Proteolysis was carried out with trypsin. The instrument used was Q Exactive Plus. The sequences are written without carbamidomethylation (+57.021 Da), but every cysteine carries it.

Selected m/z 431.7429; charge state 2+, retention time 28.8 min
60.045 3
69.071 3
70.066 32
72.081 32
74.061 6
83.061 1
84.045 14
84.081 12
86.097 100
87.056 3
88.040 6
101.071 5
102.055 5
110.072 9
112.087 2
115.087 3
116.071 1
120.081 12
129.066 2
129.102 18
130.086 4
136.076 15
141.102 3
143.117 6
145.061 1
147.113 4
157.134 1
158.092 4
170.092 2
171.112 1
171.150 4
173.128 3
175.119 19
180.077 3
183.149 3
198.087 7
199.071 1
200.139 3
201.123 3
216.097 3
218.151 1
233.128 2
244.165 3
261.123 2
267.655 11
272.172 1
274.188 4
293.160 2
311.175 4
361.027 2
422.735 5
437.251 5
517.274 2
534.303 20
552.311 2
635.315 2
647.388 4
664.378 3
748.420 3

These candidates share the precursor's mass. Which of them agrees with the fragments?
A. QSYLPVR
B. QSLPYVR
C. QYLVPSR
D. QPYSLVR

QSLPYVR, option B.

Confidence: 99%
Assignments: 60.045: imm. S, 70.066: imm. P, 72.081: imm. V, 84.045: imm. Q-NH3, 86.097: imm. L/I, 101.071: a_1+, 112.087: imm. R-NH3, 136.076: imm. Y, 158.092: y_1-NH3+, 173.128: int. SL-CO, 175.119: y_1+, 198.087: b_2-H2O+, 199.071: b_2-NH3+, 201.123: int. SL, 216.097: b_2+, 233.128: int. PY-CO, 261.123: int. PY, 267.655: y_4++, 274.188: y_2+, 311.175: b_3-H2O+, 422.735: precursor-H2O++, 437.251: y_3+, 517.274: y_4-NH3+, 534.303: y_4+, 647.388: y_5+